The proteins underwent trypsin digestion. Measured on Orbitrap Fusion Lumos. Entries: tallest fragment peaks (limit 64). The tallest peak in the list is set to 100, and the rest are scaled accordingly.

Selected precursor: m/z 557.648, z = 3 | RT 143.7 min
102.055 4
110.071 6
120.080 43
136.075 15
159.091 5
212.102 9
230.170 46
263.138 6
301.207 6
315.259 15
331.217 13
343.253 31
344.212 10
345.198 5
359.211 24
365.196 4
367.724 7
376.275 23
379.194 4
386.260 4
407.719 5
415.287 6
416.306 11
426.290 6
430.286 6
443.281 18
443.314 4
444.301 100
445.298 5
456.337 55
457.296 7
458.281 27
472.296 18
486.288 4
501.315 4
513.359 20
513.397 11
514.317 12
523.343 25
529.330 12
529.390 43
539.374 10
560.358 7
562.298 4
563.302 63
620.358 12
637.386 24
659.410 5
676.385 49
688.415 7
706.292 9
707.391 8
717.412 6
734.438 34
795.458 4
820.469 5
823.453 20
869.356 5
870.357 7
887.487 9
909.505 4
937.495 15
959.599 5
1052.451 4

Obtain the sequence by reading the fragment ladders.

Neutral mass 1669.922 Da (precursor m/z 557.648, 3+).

y ladder as read from the C-terminus, with water plus a proton (19.018) as the base:
y1 376.275: +357.257 = K(+229.16)
y2 523.343: +147.068 = F
y3 637.386: +114.043 = N
y4 734.438: +97.052 = P
Beyond the last y ion, up to the whole peptide (MH+): 936.49 = an unread stretch

b series, reading in from the N-terminus, initial value a proton (1.007):
b1 301.207: +300.200 = A with the terminal +229.16
b3 563.302: +262.095 = a gap that fits D + F, or M + M (order open)
b4 676.385: +113.083 = L/I
b5 823.453: +147.068 = F
b6 937.495: +114.042 = N

So far the sequence reads (tmt)-A[262.095 Da]LFNPNFK(tmt), with masses in place of the unread parts. Mass does not tell L from I, so L stands for either.

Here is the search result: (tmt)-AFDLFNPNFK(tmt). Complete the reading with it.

FD weighs 262.095, for the gap of 262.095.
The peptide's calculated mass is 1669.923 Da.

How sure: secure
Explained peaks: immonium F = 120.080, tag ion = 230.170, b1+ = 301.207, y4-NH3++ = 359.211, y4++ = 367.724, y1+ = 376.275, y2+ = 523.343, b3+ = 563.302, y3-NH3+ = 620.358, y3+ = 637.386, b4+ = 676.385, y4-NH3+ = 717.412, y4+ = 734.438, a5+ = 795.458, b5+ = 823.453, a6+ = 909.505, b6+ = 937.495